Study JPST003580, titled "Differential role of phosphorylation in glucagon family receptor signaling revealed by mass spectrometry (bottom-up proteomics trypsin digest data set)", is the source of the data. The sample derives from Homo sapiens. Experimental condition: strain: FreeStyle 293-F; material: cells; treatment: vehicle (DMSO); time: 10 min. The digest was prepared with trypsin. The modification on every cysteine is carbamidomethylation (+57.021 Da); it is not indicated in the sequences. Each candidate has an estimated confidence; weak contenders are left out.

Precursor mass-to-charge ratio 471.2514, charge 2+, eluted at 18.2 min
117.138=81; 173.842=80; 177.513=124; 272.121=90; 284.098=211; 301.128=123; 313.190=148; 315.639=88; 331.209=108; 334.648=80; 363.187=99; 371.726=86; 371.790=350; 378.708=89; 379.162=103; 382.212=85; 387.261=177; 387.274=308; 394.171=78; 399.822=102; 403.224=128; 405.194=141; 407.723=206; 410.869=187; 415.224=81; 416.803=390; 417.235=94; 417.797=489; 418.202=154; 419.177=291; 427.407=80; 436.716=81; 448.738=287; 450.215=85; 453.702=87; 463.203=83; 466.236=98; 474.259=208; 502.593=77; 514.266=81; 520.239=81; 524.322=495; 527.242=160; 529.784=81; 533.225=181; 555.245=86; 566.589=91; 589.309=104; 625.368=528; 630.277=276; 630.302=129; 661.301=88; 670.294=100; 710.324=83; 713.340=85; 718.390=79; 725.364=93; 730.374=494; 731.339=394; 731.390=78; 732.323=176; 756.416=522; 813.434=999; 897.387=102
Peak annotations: no assignments
Proposed peptides: no peptide assigned